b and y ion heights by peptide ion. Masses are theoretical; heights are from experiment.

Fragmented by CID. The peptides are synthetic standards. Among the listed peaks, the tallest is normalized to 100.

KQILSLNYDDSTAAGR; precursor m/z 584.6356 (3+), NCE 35
[175.1190,2] = y1
[187.6110,1] = y4(2+)
[232.1404,23] = y2
[238.1348,3] = y5(2+)
[242.1681,2] = b4(2+)
[257.1608,2] = b2
[281.6508,3] = y6(2+)
[303.1775,64] = y3
[339.1643,4] = y7(2+)
[342.2262,2] = b6(2+)
[370.2449,20] = b3
[374.2146,100] = y4
[396.6778,6] = y8(2+)
[399.2476,13] = b7(2+)
[475.2623,64] = y5
[478.2094,47] = y9(2+)
[480.7793,65] = b8(2+)
[483.3289,50] = b4
[535.2309,36] = y10(2+)
[538.2928,84] = b9(2+)
[562.2944,53] = y6
[570.3610,25] = b5
[595.8062,35] = b10(2+)
[635.2889,21] = y12(2+)
[639.3223,62] = b11(2+)
[677.3213,66] = y7
[683.4450,49] = b6
[689.8461,68] = b12(2+)
[691.8309,19] = y13(2+)
[725.3646,59] = b13(2+)
[748.3730,6] = y14(2+)
[760.8832,47] = b14(2+)
[789.3939,9] = b15(2+)
[792.3483,77] = y8
[797.4880,64] = b7
[812.4023,9] = y15(2+)
[955.4116,15] = y9
[960.5513,14] = b8
[1069.4545,3] = y10
[1075.5782,7] = b9
[1182.5386,1] = y11
[1190.6052,4] = b10
[1269.5706,1] = y12
[1277.6372,1] = b11

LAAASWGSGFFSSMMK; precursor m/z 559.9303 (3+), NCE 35
[185.1284,5] = b2
[205.1005,1] = y3(2+)
[256.1656,3] = b3
[278.1533,1] = y2
[292.1326,1] = y5(2+)
[327.2027,3] = b4
[365.6667,3] = y6(2+)
[409.1938,1] = y3
[414.2347,6] = b5
[439.2010,21] = y7(2+)
[467.7117,5] = y8(2+)
[496.2258,13] = y4
[511.2277,6] = y9(2+)
[539.7385,9] = y10(2+)
[583.2578,10] = y5
[600.3140,3] = b6
[632.7781,3] = y11(2+)
[657.3355,2] = b7
[676.2941,6] = y12(2+)
[711.8127,5] = y13(2+)
[730.3262,18] = y6
[744.3675,100] = b8
[747.3312,34] = y14(2+)
[782.8498,9] = y15(2+)
[801.3890,6] = b9
[877.3947,3] = y7
[934.4161,2] = y8
[948.4574,2] = b10
[1021.4482,1] = y9
[1078.4696,1] = y10
[1269.5898,1] = b13
[1351.5809,1] = y12
[1400.6304,1] = b14

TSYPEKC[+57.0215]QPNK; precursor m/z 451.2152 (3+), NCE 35
[147.1128,1] = y1
[189.0870,9] = b2
[243.6372,1] = y4(2+)
[261.1557,1] = y2
[323.6525,1] = y5(2+)
[352.1503,2] = b3
[358.2085,2] = y3
[387.7000,1] = y6(2+)
[433.6893,1] = b7(2+)
[486.2671,1] = y4
[497.7186,1] = b8(2+)
[500.7477,50] = y8(2+)
[546.2449,1] = b9(2+)
[578.2457,1] = b5
[582.2793,100] = y9(2+)
[603.2664,1] = b10(2+)
[625.7953,13] = y10(2+)
[646.2977,1] = y5
[706.3406,1] = b6
[774.3927,1] = y6
[866.3713,1] = b7
[903.4353,1] = y7
[994.4299,1] = b8
[1000.4880,1] = y8

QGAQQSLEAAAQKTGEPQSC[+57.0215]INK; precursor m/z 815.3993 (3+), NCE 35
[257.1244,4] = b3
[261.1557,4] = y2
[311.1549,2] = y5(2+)
[374.2398,3] = y3
[375.1842,1] = y6(2+)
[385.1830,5] = b4
[423.7105,12] = y7(2+)
[513.2416,2] = b5
[516.7426,1] = y9(2+)
[534.2704,2] = y4
[567.2664,4] = y10(2+)
[600.2736,1] = b6
[621.3025,8] = y5
[631.3139,14] = y11(2+)
[656.3362,1] = b13(2+)
[695.3432,14] = y12(2+)
[713.3577,4] = b7
[730.8618,21] = y13(2+)
[749.3610,4] = y6
[799.8921,10] = b16(2+)
[801.8989,29] = y15(2+)
[842.4003,3] = b8
[846.4138,73] = y7
[848.4185,3] = b17(2+)
[866.4202,42] = y16(2+)
[912.4478,2] = b18(2+)
[913.4374,4] = b9
[922.9622,31] = y17(2+)
[955.9637,2] = b19(2+)
[966.4782,100] = y18(2+)
[975.4564,6] = y8
[984.4745,4] = b10
[1030.5074,50] = y19(2+)
[1032.4779,28] = y9
[1055.5116,2] = b11
[1092.5211,1] = b21(2+)
[1094.5367,18] = y20(2+)
[1130.0553,17] = y21(2+)
[1133.5255,36] = y10
[1183.5702,3] = b12
[1261.6205,7] = y11
[1311.6652,1] = b13
[1389.6791,2] = y12
[1412.7129,1] = b14
[1460.7162,1] = y13
[1531.7533,1] = y14
[1598.7769,1] = b16
[1602.7904,1] = y15

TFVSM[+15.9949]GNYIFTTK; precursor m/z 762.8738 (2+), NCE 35
[248.1605,4] = y2
[249.1234,17] = b2
[348.1918,11] = b3
[349.2082,18] = y3
[435.2238,3] = b4
[472.2478,1] = y8(2+)
[496.2766,49] = y4
[545.7655,12] = y9(2+)
[582.2592,5] = b5
[589.2816,15] = y10(2+)
[609.3607,21] = y5
[638.8157,99] = y11(2+)
[639.2807,99] = b6
[712.3500,7] = y12(2+)
[772.4240,11] = y6
[886.4669,9] = y7
[916.3869,7] = b8
[943.4883,58] = y8
[1029.4709,19] = b9
[1090.5238,24] = y9
[1176.5394,11] = b10
[1177.5558,100] = y10
[1276.6241,31] = y11
[1277.5870,20] = b11
[1378.6348,3] = b12
[1423.6926,1] = y12

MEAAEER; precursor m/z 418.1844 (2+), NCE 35
[175.1190,3] = y1
[261.0904,48] = b2
[288.1428,1] = y5(2+)
[304.1616,9] = y2
[332.1275,13] = b3
[352.6641,1] = y6(2+)
[403.1646,8] = b4
[433.2041,7] = y3
[504.2412,19] = y4
[532.2072,4] = b5
[575.2784,100] = y5
[661.2498,1] = b6
[704.3210,21] = y6

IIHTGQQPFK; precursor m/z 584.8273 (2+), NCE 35
[227.1754,3] = b2
[261.6554,1] = b5(2+)
[294.1812,2] = y2
[324.1792,1] = y5(2+)
[364.2343,15] = b3
[391.2340,8] = y3
[403.2138,1] = y7(2+)
[438.2403,1] = b8(2+)
[465.2820,8] = b4
[471.7432,100] = y8(2+)
[511.7745,2] = b9(2+)
[519.2925,12] = y4
[522.3035,12] = b5
[528.2853,12] = y9(2+)
[647.3511,2] = y5
[650.3621,3] = b6
[704.3726,14] = y6
[778.4206,9] = b7
[805.4203,27] = y7
[875.4734,7] = b8
[942.4792,15] = y8
[1022.5418,6] = b9
[1055.5632,1] = y9

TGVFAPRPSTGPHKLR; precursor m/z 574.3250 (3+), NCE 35
[175.1190,1] = y1
[258.1448,4] = b3
[277.1821,1] = y4(2+)
[288.2030,1] = y2
[325.7085,1] = y5(2+)
[354.2192,1] = y6(2+)
[365.2057,1] = b7(2+)
[405.2133,1] = b4
[416.2980,1] = y3
[448.2591,2] = y8(2+)
[457.2481,1] = b9(2+)
[476.2504,2] = b5
[496.7854,1] = y9(2+)
[536.2827,1] = b11(2+)
[553.3569,3] = y4
[573.3031,1] = b6
[584.8091,1] = b12(2+)
[623.3624,36] = y11(2+)
[650.4097,1] = y5
[653.3386,1] = b13(2+)
[658.8809,18] = y12(2+)
[707.4311,1] = y6
[717.3860,1] = b14(2+)
[729.4042,1] = b7
[732.4152,100] = y13(2+)
[773.9281,1] = b15(2+)
[781.9493,10] = y14(2+)
[808.4788,1] = y7
[810.4601,7] = y15(2+)
[826.4570,1] = b8
[895.5108,1] = y8
[913.4890,1] = b9
[992.5636,1] = y9
[1014.5367,1] = b10
[1071.5582,1] = b11